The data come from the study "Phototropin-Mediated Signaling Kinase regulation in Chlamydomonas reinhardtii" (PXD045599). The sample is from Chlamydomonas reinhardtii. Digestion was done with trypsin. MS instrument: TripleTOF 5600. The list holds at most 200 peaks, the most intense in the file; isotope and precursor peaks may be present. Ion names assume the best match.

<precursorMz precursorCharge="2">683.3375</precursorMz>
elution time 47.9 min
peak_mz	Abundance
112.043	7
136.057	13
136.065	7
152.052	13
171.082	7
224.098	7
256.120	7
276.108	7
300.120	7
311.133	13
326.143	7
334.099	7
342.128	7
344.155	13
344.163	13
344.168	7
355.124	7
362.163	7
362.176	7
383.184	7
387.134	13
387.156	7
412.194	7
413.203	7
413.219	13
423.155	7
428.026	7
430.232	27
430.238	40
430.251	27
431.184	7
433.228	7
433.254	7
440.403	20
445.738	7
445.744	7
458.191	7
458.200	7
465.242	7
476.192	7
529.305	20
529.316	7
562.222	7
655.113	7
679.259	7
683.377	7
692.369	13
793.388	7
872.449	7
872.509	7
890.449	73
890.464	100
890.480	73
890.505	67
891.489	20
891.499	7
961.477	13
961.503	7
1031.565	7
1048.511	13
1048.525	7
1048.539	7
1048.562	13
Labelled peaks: y4 at 430.238, y5 at 529.305, y6 at 692.369, y8 at 890.464, y8(2+) at 445.738, y9 at 961.503, y10 at 1048.539, b5 at 476.192, y8-18 at 872.449, b3-18 at 300.120, b5-18 at 458.191
Putative peptide: STESAPTYVPGTR [0.99]
Elemental formula: C58H92N16O22
Precursor mass error: +2.4 ppm
Intensity explained: 25%
Cleavages seen: 6 of 12
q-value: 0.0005
Protein match: Uncharacterized protein (CHLRE_02g081250v5, A0A2K3E0L8)
Protein positions: 731-743
Measured neutral mass: 1364.660 Da
Stretches of unproven order: S1-E3, P6-T7, P10-R13